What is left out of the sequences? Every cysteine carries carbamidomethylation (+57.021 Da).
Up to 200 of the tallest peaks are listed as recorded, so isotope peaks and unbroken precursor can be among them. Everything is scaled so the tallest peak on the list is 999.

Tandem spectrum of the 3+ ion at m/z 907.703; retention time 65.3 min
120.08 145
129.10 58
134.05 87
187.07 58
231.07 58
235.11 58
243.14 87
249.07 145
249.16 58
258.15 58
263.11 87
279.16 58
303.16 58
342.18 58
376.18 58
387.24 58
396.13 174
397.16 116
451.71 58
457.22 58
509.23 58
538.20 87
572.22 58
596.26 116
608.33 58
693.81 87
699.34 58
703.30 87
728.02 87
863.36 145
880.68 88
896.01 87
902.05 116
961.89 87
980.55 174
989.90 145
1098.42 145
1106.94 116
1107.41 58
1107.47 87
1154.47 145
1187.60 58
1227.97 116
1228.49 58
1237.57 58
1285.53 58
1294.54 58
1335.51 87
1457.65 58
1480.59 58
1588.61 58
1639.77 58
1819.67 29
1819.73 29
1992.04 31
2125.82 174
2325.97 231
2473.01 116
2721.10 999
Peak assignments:
  134.05 y1 +D
  249.07 y2 +D
  396.13 y3 +F
  509.23 y4 +L
  596.26 y5 +S
  1335.51 y12
  1819.67 y16
  451.71 b7 2+
  693.81 b11 2+
  989.90 b17 2+
  2125.82 b18 +F
  1106.94 b19 2+ +S
  2325.97 b20 +L
  2473.01 b21 +F
  1294.54 b22 2+ +D
  231.07 y2-H2O
  1098.42 b19-NH3 2+
  1154.47 b20-H2O 2+
  1285.53 b22-H2O 2+
  902.05 parent-NH3 3+
  2721.10 parent
  572.22 PEEES internal
  120.08 immonium F
ID: EEEKKEEPEEESDGEM(+15.99)GFSLFDD (90%)
PTMs: oxidation on M16
Bond coverage: 8 of 22
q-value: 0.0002
Order not shown by the fragments: E1-E7, P8-E11, S12-G17

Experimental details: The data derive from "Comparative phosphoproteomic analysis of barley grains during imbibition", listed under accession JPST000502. Sample conditions: organism: Hordeum vulgare; strain: Golden Promise; material: embryo; extract: phosphopeptide enrichment (HAMMOC, titania). Protein cleavage by trypsin. Recorded on TripleTOF 5600.